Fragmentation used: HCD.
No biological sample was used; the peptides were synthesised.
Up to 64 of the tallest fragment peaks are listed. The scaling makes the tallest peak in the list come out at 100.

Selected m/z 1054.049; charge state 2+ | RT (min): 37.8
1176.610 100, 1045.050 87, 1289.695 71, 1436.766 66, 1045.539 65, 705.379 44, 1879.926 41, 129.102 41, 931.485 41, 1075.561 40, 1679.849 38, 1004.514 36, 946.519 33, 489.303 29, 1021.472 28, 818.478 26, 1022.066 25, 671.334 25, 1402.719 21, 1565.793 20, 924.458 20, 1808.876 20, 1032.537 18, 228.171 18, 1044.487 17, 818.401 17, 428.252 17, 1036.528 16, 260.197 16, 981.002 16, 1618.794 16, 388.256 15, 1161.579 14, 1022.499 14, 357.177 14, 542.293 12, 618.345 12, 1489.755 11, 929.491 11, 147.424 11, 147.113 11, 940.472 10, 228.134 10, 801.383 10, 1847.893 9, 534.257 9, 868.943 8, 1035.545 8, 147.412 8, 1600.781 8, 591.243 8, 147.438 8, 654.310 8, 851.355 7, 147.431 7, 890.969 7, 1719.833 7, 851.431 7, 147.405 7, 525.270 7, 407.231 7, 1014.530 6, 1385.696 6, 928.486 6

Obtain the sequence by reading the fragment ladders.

The precursor is at m/z 1054.049, its charge is 2+, and its neutral mass is 2106.083 Da.

y fragments, read from the C-terminus, starting with one water and one proton (19.018):
y1 147.113: +128.095 = K
y2 260.197: +113.084 = L/I
y3 388.256: +128.059 = Q
y4 489.303: +101.047 = T
y5 618.345: +129.042 = E
y6 705.379: +87.034 = S
y8 946.519: +241.140 = maybe L/I + Q; order not shown
y9 1075.561: +129.042 = E
y10 1176.610: +101.049 = T
y11 1289.695: +113.085 = L/I
y12 1436.766: +147.071 = F
y13 1565.793: +129.027 = E
y14 1679.849: +114.056 = N
y15 1808.876: +129.027 = E
y16 1879.926: +71.050 = A
Final y -> MH+: 227.16 = maybe K + V; order not shown

b series, read from the N-terminus, starting from a proton (1.007):
b2 228.171: +227.164 = maybe K + V; order not shown
b4 428.252: +200.081 = maybe A + E; order not shown
b5 542.293: +114.041 = N
b6 671.334: +129.041 = E
b7 818.401: +147.067 = F
b8 931.485: +113.084 = L/I
b9 1032.537: +101.052 = T
b10 1161.579: +129.042 = E
b12 1402.719: +241.140 = maybe L/I + Q; order not shown
b13 1489.755: +87.036 = S
b14 1618.794: +129.039 = E
b15 1719.833: +101.039 = T
b16 1847.893: +128.060 = Q
From the final b ion to the full peptide (MH+, water subtracted): 241.19 = maybe K + L/I; order not shown

Together the steps give (227.164 Da)AENEFLTE(241.140 Da)SETQLK, with each open stretch written as its mass. Each L may be isoleucine.

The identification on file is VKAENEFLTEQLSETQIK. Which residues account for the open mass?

- VK: calculated 227.163, observed 227.164
- QL: calculated 241.143, observed 241.140
The whole peptide comes to 2106.084 Da, against 2106.083 measured.

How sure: 0.99
Fragment annotation:
ion	m/z
y1-H2O	129.102
y1	147.113
b2	228.171
y2	260.197
y3	388.256
b4	428.252
y4	489.303
b5-NH3	525.270
b5	542.293
y5	618.345
b6-NH3	654.310
b6	671.334
y6	705.379
b7-NH3	801.383
b7	818.401
b16^2	924.458
y8-NH3	929.491
b8	931.485
y16^2	940.472
y8	946.519
b17^2	981.002
y17^2	1004.514
b9-H2O	1014.530
b9	1032.537
p-H2O^2	1045.050
p-NH3^2	1045.539
y9	1075.561
b10	1161.579
y10	1176.610
y11	1289.695
b12-NH3	1385.696
b12	1402.719
y12	1436.766
b13	1489.755
y13	1565.793
b14-H2O	1600.781
b14	1618.794
y14	1679.849
b15	1719.833
y15	1808.876
b16	1847.893
y16	1879.926